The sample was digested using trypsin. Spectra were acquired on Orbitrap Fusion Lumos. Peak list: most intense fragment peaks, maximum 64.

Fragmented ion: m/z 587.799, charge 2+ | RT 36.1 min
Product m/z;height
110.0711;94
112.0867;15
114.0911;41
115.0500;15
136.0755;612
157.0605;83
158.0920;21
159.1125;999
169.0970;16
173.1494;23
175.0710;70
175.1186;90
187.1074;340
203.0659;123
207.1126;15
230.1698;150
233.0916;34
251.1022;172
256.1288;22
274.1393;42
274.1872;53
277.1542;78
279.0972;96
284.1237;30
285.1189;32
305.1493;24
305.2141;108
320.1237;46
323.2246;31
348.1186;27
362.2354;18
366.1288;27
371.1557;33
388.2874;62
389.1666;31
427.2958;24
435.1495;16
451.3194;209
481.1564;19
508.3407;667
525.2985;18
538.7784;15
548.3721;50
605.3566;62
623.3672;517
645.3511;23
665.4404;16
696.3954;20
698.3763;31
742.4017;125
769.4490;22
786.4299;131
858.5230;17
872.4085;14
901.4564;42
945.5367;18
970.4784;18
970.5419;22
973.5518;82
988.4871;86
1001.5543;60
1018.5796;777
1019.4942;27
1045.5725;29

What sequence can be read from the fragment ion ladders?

The precursor appears at m/z 587.799 with charge 2+; its neutral mass is 1173.583 Da.

y series (read from the C-terminus; start 19.018, water plus a proton):
y1 451.3194: +432.3016 = K(+304.21)
y2 508.3407: +57.0213 = G
y3 623.3672: +115.0265 = D
y4 786.4299: +163.0627 = Y
y5 901.4564: +115.0265 = D
y6 988.4871: +87.0307 = S
Mass difference, last y ion to MH+: 186.10 = a gap, perhaps S + V

The b-ion series, read from the N-terminus, with a start of 1.007 (one proton):
b2 187.1074: +186.1001 = a gap, perhaps S + V
b3 274.1393: +87.0319 = S
b4 389.1666: +115.0273 = D

What the steps support is {186.1001}SDYDGK[TMTpro]; they leave the rest open.

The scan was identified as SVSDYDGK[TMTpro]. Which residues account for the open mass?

186.1001 = SV (calculated 186.100)
Calculated mass 1173.584 Da; observed 1173.583 Da.

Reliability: 99%
Peaks accounted for: 136.0755 [Imm-Y], 159.1125 [a(2)], 169.0970 [b(2)-H2O], 175.0710 [internal-SD-CO], 187.1074 [b(2)], 203.0659 [internal-SD], 251.1022 [internal-DY-CO], 256.1288 [b(3)-H2O], 274.1393 [b(3)], 279.0972 [internal-DY], 305.2141 [whole tag], 348.1186 [internal-SDY-H2O], 366.1288 [internal-SDY], 371.1557 [b(4)-H2O], 389.1666 [b(4)], 451.3194 [y(1)], 481.1564 [internal-SDYD], 508.3407 [y(2)], 605.3566 [y(3)-H2O], 623.3672 [y(3)], 786.4299 [y(4)], 901.4564 [y(5)], 970.4784 [y(6)-H2O], 988.4871 [y(6)]